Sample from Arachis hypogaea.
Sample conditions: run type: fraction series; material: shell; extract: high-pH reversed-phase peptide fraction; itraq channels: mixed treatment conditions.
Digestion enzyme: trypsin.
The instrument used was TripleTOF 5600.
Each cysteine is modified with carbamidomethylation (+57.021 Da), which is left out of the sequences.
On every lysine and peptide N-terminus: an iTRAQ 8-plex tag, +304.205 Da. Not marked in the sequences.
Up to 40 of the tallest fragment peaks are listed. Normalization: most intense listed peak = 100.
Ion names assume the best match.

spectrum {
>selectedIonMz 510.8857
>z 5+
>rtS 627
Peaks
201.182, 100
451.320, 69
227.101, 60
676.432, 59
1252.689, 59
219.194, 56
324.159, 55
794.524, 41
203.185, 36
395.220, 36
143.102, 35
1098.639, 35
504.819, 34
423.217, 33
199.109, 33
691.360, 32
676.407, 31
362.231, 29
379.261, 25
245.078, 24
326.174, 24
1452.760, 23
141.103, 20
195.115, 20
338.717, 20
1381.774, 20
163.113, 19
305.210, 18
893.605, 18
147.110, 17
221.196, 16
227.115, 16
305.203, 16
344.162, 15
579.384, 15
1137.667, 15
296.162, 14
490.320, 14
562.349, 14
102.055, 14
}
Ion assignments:
| m/z | ion |
|---|---|
| 451.320 | y(1) |
| 676.432 | y(3) |
| 1252.689 | b(6) |
| 794.524 | b(2) |
| 1098.639 | y(7) |
| 504.819 | b(4)++ |
| 362.231 | b(1) |
| 1452.760 | b(8) |
| 338.717 | y(3)++ |
| 305.210 | intact tag |
| 893.605 | b(3) |
| 579.384 | y(2) |
| 1137.667 | b(5) |
| 562.349 | y(2)-NH3 |
| 102.055 | imm. E |
Interpretation: GKVDEDEAPPEVPQK - 0.99
Modified residues: only the fixed ones
Share of listed intensity explained: 38%
Backbone bonds with an ion: 10 of 14
Measured neutral mass: 2549.392 Da